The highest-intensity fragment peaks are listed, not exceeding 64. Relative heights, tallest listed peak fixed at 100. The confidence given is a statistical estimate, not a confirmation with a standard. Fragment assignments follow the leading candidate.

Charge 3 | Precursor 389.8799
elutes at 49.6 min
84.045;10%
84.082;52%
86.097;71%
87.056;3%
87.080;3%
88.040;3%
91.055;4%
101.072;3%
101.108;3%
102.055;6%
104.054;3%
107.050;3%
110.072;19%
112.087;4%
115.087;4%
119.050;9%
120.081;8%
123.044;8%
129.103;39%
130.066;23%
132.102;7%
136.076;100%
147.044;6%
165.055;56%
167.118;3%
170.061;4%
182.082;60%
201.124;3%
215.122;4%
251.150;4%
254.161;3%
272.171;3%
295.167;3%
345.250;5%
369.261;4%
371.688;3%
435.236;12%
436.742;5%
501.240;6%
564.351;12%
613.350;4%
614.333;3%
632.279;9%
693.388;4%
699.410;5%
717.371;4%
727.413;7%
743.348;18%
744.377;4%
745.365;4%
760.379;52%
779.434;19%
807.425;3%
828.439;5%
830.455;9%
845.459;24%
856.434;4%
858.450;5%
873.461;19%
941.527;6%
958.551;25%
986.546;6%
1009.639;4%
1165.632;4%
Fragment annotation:
84.045	Imm-E-H2O
84.082	Imm-K-NH3
86.097	Imm-L/I
87.056	Imm-N
101.108	a1
102.055	Imm-E
104.054	Imm-M
112.087	Imm-R-NH3
136.076	Imm-Y
182.082	y1
295.167	y2
371.688	b6-H2O^2
501.240	internal NTER
564.351	y4
693.388	y5
743.348	b6-NH3
760.379	b6
856.434	b7-NH3
873.461	b7
958.551	a8
986.546	b8
Ranked matches: {"KMNTERILY": "99%"}
Modifications: none; Calculated monoisotopic mass: 1166.6118 Da; Cleavages seen: 5 of 8; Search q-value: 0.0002; From protein: Abnormal spindle-like microcephaly-associated protein (ASPM, Q8IZT6); Residues: 3411-3419; Order not shown by the fragments: K1-T4

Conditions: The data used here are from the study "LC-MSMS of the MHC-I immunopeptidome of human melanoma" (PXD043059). Species: Homo sapiens. Recorded for this sample: extract: MHC class I immunoprecipitated peptides. Digestion protocol: none (no protease). Tandem mass spectra were obtained on orbitrap.